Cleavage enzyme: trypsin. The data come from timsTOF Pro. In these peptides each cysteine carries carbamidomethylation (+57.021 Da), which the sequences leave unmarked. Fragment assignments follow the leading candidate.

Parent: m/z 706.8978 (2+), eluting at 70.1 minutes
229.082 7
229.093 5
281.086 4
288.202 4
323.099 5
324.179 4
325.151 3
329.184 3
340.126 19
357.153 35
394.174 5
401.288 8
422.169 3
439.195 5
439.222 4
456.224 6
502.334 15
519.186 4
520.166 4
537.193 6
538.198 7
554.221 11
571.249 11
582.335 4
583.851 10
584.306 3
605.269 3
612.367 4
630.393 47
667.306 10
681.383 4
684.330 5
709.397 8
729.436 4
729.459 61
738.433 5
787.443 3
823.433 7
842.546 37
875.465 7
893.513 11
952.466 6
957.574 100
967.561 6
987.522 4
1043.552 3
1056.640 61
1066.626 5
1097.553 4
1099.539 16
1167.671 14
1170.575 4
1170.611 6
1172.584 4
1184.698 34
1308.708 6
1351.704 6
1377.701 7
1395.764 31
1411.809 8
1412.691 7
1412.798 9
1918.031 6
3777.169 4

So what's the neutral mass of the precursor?
Take the m/z, subtract 1.00728, multiply what remains by 2, and you get 1411.781 Da.

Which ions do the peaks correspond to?
288.20 y_2 | 401.29 y_3 | 502.33 y_4 | 630.39 y_5 | 729.46 y_6 | 842.55 y_7 | 957.57 y_8 | 1056.64 y_9 | 1184.70 y_10 | 229.09 b_2 | 357.15 b_3 | 456.22 b_4 | 571.25 b_5 | 684.33 b_6 | 1167.67 y_10-NH3 | 583.85 y_10-H2O(2+) | 340.13 b_3-NH3 | 439.20 b_4-NH3 | 554.22 b_5-NH3 | 667.31 b_6-NH3 | 329.18 VQT internal

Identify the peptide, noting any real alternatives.
NNQVDIVQTLLR
ID confidence: secure

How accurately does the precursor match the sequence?
The deviation from the calculated m/z of 706.8964 is +1.9 ppm.

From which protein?
Ankyrin (EDS130_LOCUS21676, A0A814RJC1, Adineta ricciae), residues 413 to 424 (shared; other genes: 3).